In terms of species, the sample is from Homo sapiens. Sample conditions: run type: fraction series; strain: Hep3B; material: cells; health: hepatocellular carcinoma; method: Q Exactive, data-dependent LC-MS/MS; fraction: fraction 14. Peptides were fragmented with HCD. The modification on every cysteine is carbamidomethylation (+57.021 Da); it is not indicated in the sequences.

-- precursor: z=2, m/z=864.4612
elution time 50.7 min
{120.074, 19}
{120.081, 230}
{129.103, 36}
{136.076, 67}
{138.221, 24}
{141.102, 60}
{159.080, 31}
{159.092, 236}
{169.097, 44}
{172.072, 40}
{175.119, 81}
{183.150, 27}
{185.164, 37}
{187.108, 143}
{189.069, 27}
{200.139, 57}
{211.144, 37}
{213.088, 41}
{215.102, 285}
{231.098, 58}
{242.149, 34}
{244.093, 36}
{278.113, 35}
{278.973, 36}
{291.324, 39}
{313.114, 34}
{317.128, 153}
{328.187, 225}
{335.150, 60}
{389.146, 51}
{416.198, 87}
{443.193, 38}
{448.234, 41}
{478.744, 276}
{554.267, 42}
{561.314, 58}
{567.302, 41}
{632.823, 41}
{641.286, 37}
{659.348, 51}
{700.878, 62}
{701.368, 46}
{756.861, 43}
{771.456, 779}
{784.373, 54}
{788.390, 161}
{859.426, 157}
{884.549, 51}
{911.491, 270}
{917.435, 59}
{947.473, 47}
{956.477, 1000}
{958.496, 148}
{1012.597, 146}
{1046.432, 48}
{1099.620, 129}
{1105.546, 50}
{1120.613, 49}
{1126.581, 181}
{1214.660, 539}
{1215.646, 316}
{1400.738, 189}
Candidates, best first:
* DVLWN(deam)SQIPLLICR [0.99]
PTMs: deamidation on N5
Monoisotopic mass: 1726.9076 Da
Explained intensity: 42%
Neutral mass: 1726.908 Da
Stretches of unproven order: D1-V2, P9-L10
Interpreted peaks: {"159.092": "Imm-W", "175.119": "y1", "183.150": "int IP-CO", "187.108": "a2", "211.144": "int IP", "215.102": "b2", "242.149": "int QI", "328.187": "b3", "335.150": "y2", "389.146": "int WN(deam)S", "448.234": "y3", "561.314": "y4", "700.878": "y11²⁺", "771.456": "y6", "884.549": "y7", "1012.597": "y8", "1099.620": "y9", "1214.660": "y10", "1400.738": "y11"}